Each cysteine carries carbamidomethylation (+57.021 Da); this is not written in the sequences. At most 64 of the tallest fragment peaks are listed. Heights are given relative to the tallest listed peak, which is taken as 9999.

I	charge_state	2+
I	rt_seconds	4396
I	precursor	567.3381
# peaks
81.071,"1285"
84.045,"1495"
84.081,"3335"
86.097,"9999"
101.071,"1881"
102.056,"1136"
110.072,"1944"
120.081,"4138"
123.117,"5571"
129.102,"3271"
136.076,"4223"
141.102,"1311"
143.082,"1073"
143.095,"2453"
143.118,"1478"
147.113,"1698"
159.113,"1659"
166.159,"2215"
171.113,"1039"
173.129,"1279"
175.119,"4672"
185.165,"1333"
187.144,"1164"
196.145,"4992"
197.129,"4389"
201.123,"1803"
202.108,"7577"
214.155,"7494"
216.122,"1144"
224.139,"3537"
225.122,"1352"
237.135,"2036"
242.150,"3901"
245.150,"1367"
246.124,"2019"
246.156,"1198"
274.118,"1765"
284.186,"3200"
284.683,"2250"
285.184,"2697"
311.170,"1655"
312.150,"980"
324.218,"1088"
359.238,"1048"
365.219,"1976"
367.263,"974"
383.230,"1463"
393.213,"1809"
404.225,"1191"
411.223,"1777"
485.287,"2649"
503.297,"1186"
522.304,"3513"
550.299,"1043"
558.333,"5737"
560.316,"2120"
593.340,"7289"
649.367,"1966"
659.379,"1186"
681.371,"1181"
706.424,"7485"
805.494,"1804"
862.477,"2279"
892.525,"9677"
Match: QLSVLAYIAR (0.99)
Chemical formula: C52H88N14O14 | Theoretical neutral mass: 1132.6604 Da | Error: +1.1 ppm | Intensity explained: 47% | From protein: Eukaryotic translation initiation factor 3 subunit C (EIF3c, D8LM18) | Protein positions: 364-373 | Species: Ectocarpus siliculosus | Order not fixed by the main ion series: Q1-L2
Ions assigned:
175.119,y1
246.156,y2
359.238,y3
522.304,y4
593.340,y5
706.424,y6
805.494,y7
892.525,y8
242.150,b2
224.139,b2-H2O
225.122,b2-NH3
311.170,b3-H2O
411.223,b4-NH3
101.071,a1
214.155,a2
558.333,parent-H2O²⁺
173.129,int(LS-CO)
201.123,int(LS)
84.045,imm Q-NH3
86.097,imm L/I
136.076,imm Y

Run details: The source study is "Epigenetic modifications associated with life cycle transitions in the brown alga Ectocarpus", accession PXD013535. The sample was sourced from Ectocarpus siliculosus. Recorded for this sample: strain: Ec32; material: histones from isolated nuclei; extract: acid-extracted histones, SDS-PAGE gel band, protease digest. The enzyme used for digestion was trypsin. These are HCD spectra acquired on Q Exactive HF-X.